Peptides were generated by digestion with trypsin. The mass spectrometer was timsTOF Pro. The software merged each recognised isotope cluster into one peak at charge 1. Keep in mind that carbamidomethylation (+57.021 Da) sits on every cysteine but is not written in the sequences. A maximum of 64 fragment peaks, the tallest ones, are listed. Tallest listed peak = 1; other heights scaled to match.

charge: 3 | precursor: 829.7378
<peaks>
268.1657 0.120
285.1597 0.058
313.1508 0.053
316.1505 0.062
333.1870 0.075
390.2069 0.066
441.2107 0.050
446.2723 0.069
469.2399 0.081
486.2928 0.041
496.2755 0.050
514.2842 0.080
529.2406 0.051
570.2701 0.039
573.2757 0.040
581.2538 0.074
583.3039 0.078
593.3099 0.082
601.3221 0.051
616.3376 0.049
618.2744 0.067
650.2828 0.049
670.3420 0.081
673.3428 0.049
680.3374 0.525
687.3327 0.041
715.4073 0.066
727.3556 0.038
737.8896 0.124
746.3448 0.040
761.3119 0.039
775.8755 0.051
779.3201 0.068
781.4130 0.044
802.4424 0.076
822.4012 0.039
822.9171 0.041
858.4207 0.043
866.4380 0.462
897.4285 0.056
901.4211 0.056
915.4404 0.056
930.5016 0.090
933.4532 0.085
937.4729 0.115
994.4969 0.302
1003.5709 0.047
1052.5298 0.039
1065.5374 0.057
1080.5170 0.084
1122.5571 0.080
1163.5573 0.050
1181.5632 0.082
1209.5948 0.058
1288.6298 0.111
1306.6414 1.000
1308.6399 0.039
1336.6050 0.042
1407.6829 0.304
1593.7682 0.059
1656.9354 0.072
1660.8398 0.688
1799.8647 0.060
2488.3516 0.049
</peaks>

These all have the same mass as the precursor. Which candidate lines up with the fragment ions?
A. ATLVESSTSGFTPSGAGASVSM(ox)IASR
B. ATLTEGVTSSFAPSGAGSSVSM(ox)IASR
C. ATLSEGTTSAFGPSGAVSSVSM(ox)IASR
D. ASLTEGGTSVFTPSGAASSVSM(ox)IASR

A (ATLVESSTSGFTPSGAGASVSM(ox)IASR). b and y ions matched: 20 for A, 6 for B, 7 for C and 6 for D.

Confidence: 99%
Peak identities:
  1306.64 y14
  680.34 y6
  866.44 y8
  1407.68 y15
  994.50 y10
  268.17 b3-H2O
  937.47 y9
  1288.63 y14-H2O
  930.50 y10-CH4SO
  933.45 b10
  1080.52 b11
  593.31 y5
  1181.56 b12
  469.24 y9++
  670.34 b7-H2O
  1122.56 y12
  514.28 b5
  583.30 b6-H2O
  802.44 y8-CH4SO
  333.19 y3
  446.27 y4
  715.41 y7-CH4SO
  390.21 y7++
  316.15 internal-VES
  1799.86 y19
  1593.77 y17-H2O
  1209.59 y13
  1065.54 y11
  915.44 b10-H2O
  313.15 internal-PSGA
  601.32 b6
  1163.56 b12-H2O
  441.21 internal-PSGAGA
  496.28 b5-H2O
  616.34 y6-CH4SO
  858.42 b9-H2O
  486.29 a5
  1052.53 a11